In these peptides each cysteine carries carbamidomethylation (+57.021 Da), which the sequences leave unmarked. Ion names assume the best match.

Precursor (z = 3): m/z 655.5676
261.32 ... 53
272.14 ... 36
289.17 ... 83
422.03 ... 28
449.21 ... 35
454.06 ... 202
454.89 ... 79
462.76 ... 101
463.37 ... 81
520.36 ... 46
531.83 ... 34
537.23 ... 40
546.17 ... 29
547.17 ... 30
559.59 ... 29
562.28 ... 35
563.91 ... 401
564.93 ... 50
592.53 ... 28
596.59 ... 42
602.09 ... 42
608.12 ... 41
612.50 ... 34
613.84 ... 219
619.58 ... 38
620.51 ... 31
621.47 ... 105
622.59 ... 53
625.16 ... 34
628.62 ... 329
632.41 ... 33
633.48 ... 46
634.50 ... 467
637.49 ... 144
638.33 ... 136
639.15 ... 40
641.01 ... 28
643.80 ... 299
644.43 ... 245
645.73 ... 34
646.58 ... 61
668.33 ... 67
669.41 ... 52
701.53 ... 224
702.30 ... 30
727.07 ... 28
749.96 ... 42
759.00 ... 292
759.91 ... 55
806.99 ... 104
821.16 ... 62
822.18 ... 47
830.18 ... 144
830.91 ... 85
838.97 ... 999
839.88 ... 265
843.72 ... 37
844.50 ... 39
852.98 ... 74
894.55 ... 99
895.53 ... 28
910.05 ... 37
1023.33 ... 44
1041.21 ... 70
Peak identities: 537.23 y4, 668.33 y5, 462.76 y7^2+, 563.91 y9^2+, 621.47 y10^2+, 701.53 y11^2+, 759.00 y12^2+, 838.97 y13^2+, 289.17 b2, 449.21 b3, 1041.21 b8, 546.17 b4-H2O, 821.16 b6-H2O
Call: CQCDCDSDQKMM(ox)ENK
Probability correct: 0.75
Alternative assignments: CQCDCDSDQKM(ox)MENK [0.20]
These differ only in where the modification sits.

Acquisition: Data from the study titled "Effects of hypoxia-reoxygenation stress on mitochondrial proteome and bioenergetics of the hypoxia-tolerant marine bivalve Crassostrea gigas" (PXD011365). The specimen is from Magallana gigas. Conditions of this sample: material: gill mitochondria; extract: phosphoprotein-enriched mitochondrial proteins. enzyme=trypsin. Expect fragment mass errors of up to 0.5 m/z.